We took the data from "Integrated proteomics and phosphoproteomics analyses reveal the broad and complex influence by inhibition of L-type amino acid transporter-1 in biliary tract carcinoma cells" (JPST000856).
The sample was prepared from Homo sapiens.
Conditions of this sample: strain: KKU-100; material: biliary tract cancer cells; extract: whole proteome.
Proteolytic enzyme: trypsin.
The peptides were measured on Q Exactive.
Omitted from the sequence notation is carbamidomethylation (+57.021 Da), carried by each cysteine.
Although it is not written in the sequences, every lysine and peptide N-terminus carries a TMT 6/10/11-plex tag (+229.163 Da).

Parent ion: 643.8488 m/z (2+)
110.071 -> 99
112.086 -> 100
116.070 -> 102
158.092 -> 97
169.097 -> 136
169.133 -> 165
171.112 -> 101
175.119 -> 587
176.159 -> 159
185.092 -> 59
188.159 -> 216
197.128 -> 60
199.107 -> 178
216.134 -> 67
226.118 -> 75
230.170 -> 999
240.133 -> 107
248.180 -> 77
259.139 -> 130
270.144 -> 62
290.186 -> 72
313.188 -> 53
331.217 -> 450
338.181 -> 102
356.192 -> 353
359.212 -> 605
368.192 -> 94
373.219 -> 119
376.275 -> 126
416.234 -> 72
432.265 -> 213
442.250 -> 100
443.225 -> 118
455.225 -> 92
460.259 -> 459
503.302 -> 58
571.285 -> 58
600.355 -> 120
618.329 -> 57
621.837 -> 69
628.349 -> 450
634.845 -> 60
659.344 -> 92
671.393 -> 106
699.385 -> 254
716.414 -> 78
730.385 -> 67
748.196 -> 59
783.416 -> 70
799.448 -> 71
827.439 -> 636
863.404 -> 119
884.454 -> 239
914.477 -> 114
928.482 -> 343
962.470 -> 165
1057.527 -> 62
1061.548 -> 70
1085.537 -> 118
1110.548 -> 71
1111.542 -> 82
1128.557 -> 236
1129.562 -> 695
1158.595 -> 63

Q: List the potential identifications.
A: ETPAAQSPTR, probability 99%

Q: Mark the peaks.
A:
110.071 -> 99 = unassigned
112.086 -> 100 = immonium R-NH3
116.070 -> 102 = unassigned
158.092 -> 97 = y1-NH3
169.097 -> 136 = int PA
169.133 -> 165 = unassigned
171.112 -> 101 = int TP-CO
175.119 -> 587 = y1
176.159 -> 159 = unassigned
185.092 -> 59 = int SP
188.159 -> 216 = unassigned
197.128 -> 60 = unassigned
199.107 -> 178 = int TP
216.134 -> 67 = unassigned
226.118 -> 75 = unassigned
230.170 -> 999 = tag ion
240.133 -> 107 = int PAA
248.180 -> 77 = unassigned
259.139 -> 130 = y2-NH3
270.144 -> 62 = int TPA
290.186 -> 72 = unassigned
313.188 -> 53 = unassigned
331.217 -> 450 = a1
338.181 -> 102 = unassigned
356.192 -> 353 = y3-NH3
359.212 -> 605 = b1
368.192 -> 94 = int PAAQ
373.219 -> 119 = y3
376.275 -> 126 = unassigned
416.234 -> 72 = unassigned
432.265 -> 213 = a2
442.250 -> 100 = b2-H2O
443.225 -> 118 = y4-NH3
455.225 -> 92 = int PAAQS
460.259 -> 459 = b2
503.302 -> 58 = unassigned
571.285 -> 58 = y5-NH3
600.355 -> 120 = a4
618.329 -> 57 = unassigned
621.837 -> 69 = unassigned
628.349 -> 450 = b4
634.845 -> 60 = prec-H2O++
659.344 -> 92 = y6
671.393 -> 106 = a5
699.385 -> 254 = b5
716.414 -> 78 = unassigned
730.385 -> 67 = y7
748.196 -> 59 = unassigned
783.416 -> 70 = unassigned
799.448 -> 71 = a6
827.439 -> 636 = b6
863.404 -> 119 = unassigned
884.454 -> 239 = unassigned
914.477 -> 114 = b7
928.482 -> 343 = y9
962.470 -> 165 = unassigned
1057.527 -> 62 = unassigned
1061.548 -> 70 = unassigned
1085.537 -> 118 = unassigned
1110.548 -> 71 = unassigned
1111.542 -> 82 = unassigned
1128.557 -> 236 = unassigned
1129.562 -> 695 = unassigned
1158.595 -> 63 = unassigned

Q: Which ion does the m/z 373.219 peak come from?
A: m/z 373.219, ion y3, the last 3 residues (PTR), charge 1+.

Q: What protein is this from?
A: Smoothelin (SMTN, P53814), residues 271 to 280.

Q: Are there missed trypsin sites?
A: No missed sites.